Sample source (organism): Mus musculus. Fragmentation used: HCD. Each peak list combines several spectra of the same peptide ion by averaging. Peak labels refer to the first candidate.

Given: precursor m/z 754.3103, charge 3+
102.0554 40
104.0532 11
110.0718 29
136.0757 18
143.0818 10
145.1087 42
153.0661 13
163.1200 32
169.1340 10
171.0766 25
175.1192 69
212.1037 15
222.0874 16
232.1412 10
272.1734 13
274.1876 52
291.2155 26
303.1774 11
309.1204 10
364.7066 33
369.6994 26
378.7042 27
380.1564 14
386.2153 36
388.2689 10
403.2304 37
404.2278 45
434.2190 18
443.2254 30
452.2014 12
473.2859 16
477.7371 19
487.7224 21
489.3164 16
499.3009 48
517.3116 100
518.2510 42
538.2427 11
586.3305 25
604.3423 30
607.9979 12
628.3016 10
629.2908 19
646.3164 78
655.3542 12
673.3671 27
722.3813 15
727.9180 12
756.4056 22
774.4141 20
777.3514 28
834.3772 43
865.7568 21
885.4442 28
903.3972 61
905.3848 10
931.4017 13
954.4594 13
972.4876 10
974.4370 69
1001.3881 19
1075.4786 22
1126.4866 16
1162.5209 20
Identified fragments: 175.1192: y1 +R, 274.1876: y2 +V, 403.2304: y3 +E, 646.3164: y5 +QD, 777.3514: y6 +M, 834.3772: y7 +G, 232.1412: b1 +(itraq4)-S, 303.1774: b2 +A, 404.2278: b3 +T, 517.3116: b4 +L, 604.3423: b5 +S, 628.3016: y5-H2O, 629.2908: y5-NH3, 903.3972: y8-H3PO4, 452.2014: y8-H3PO4^2, 974.4370: y9-H3PO4, 487.7224: y9-H3PO4^2, 1075.4786: y10-H3PO4, 538.2427: y10-H3PO4^2, 1162.5209: y11-H3PO4, 386.2153: b3-H2O, 499.3009: b4-H2O, 586.3305: b5-H2O, 673.3671: b6-H3PO4, 774.4141: b7-H3PO4, 489.3164: a4, 102.0554: immonium E, 104.0532: immonium M, 145.1087: cleaved tag
Candidate: (itraq4)-SATLSS(ph)TESTAS(ph)GMQDEVR
Certainty: 0.75
Competing matches: (itraq4)-SATLSST(ph)ESTAS(ph)GMQDEVR (confidence 0.15)
Species: Mus musculus